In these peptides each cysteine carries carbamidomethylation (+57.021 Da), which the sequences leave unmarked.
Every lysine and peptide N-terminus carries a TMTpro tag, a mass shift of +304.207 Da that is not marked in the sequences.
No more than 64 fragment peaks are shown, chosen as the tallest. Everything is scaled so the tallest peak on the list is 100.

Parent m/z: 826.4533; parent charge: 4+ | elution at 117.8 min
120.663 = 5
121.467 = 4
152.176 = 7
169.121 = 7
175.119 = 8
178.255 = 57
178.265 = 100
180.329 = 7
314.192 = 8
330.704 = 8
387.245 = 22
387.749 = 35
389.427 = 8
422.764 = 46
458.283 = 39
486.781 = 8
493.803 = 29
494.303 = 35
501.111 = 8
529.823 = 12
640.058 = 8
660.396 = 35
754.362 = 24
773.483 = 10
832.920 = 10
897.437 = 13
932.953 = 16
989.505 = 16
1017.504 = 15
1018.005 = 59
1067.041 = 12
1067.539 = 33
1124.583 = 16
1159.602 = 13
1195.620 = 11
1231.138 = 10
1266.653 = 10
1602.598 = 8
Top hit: QAGVLAAAALVGLAEAEEVLPRDHENAQR - about even
Ions assigned: 175.119 (y(1)) | 660.396 (b(4)) | 754.362 (y(6)) | 773.483 (b(5)) | 1017.504 (y(18)++) | 1067.041 (y(19)++)

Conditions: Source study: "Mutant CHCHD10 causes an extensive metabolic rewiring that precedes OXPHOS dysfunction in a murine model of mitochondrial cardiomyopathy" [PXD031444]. Material from Mus musculus was analysed. Digestion was done with trypsin. Acquired on Orbitrap Fusion Lumos with HCD.